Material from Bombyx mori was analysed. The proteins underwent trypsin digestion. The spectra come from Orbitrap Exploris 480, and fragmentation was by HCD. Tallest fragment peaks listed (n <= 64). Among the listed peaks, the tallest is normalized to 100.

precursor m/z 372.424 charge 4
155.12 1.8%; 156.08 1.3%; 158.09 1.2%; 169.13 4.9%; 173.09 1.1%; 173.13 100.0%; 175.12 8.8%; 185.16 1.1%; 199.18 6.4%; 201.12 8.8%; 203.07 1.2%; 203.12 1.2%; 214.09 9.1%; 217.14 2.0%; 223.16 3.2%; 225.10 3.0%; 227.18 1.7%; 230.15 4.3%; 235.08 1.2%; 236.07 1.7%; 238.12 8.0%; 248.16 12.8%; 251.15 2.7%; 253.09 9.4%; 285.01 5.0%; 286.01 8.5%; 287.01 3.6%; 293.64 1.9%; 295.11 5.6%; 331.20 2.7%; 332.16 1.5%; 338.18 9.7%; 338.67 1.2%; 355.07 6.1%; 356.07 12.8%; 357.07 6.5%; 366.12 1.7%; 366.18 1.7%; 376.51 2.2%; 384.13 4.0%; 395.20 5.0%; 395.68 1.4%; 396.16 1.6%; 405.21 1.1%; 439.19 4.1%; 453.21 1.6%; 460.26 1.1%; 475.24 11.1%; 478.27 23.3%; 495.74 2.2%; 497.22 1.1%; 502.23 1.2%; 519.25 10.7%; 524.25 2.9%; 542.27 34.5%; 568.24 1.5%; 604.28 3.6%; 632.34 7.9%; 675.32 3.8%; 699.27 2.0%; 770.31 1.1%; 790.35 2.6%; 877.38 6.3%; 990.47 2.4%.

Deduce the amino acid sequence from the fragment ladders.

The precursor is at m/z 372.424, its charge is 4+, and its neutral mass is 1485.667 Da.

Reading the y ions from the C-terminus, with water plus a proton (19.018) as the start:
y1 175.12: +156.10 = R
y2 338.18: +163.06 = Y
y3 475.24: +137.06 = H
y4 604.28: +129.04 = E
y5 675.32: +71.04 = A
y6 790.35: +115.03 = D
y7 877.38: +87.03 = S
y8 990.47: +113.09 = L/I
MH+ - last y ion: 496.20 = an unassigned stretch

These steps get as far as <gap 496.20>LSDAEHYR, leaving the gaps open. Each L may be isoleucine.

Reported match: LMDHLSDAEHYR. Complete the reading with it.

496.20: LMDH, 496.210 by calculation
Total: 1485.667 Da calculated, 1485.667 Da from the precursor.

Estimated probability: 0.99
Matched peaks:
475.24  y3
338.18  y2
175.12  y1
238.12  y3²⁺
877.38  y7
439.19  y7²⁺
675.32  y5
604.28  y4
790.35  y6
990.47  y8
495.74  y8²⁺
376.51  y9³⁺
217.14  a2
293.64  y4-H2O²⁺
332.16  a3
395.68  y6²⁺
158.09  y1-NH3
497.22  b4